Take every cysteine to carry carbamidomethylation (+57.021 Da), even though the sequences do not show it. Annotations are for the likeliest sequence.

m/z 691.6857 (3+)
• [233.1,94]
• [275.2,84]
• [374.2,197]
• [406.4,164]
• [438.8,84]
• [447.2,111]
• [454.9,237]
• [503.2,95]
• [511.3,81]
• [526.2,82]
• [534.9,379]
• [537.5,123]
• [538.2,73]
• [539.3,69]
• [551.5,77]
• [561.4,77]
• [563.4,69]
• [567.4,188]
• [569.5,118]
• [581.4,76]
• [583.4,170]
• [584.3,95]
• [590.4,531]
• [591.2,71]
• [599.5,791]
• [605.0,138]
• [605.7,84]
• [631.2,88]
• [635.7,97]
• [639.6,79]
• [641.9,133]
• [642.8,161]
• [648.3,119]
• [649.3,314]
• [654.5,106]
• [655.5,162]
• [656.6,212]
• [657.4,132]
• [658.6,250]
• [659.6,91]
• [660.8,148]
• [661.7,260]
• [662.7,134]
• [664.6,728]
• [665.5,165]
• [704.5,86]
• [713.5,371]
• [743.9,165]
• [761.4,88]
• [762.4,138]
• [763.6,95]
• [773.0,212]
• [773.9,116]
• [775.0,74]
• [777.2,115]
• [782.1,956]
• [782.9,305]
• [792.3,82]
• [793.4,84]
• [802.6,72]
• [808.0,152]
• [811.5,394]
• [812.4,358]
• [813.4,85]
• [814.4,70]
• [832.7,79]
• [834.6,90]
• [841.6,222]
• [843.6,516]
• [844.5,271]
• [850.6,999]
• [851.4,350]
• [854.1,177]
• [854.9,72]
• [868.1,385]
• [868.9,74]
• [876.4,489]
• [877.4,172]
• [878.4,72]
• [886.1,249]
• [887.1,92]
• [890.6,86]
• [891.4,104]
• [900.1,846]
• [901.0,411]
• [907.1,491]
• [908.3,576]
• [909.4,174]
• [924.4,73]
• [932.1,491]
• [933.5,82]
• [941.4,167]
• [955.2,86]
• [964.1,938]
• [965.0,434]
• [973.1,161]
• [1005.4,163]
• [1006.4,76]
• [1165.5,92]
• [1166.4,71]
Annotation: 275.2 y2, 811.5 y7, 406.4 y7^2, 908.3 y8, 454.9 y8^2, 534.9 y9^2, 599.5 y10^2, 713.5 y12^2, 782.1 y13^2, 850.6 y14^2, 907.1 y15^2, 374.2 b3, 511.3 b4, 648.3 b5, 761.4 b6, 876.4 b7, 438.8 b7^2, 1005.4 b8, 503.2 b8^2, 1165.5 b9, 583.4 b9^2, 743.9 b12^2, 808.0 b13^2, 843.6 b14^2, 900.1 b15^2, 233.1 a2, 877.4 b7 M+1, 909.4 y8 M+1, 1006.4 b8 M+1, 1166.4 b9 M+1
Ranked matches:
- M(ox)IIHHLDECPHSQALKK 99%
Modified residues: oxidation on M1 | Elemental formula: C89H145N27O26S2 | Explained intensity: 43% | Bond coverage: 13 of 16 | Protein: Anterior gradient protein 2 homolog (AGR2, O95994) | Location: 73-89 | Protein's organism: Homo sapiens | Neutral mass: 2072.035 Da | Stretches of unproven order: M1-I2, H11-S12

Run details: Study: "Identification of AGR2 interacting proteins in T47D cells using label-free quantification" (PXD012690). Source organism: Homo sapiens. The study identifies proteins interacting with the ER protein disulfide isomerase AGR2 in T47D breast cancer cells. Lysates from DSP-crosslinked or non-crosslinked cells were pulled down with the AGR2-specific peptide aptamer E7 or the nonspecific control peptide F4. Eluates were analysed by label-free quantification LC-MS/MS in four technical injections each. Sample conditions: strain: T47D; material: cell lysate pull-down eluate; medium: DMEM high glucose with 10% fetal bovine serum. Protease for the digest: trypsin. Note that the data were acquired on LTQ Orbitrap Velos with CID fragmentation. Low-resolution MS/MS; allow 0.5 m/z on fragment masses.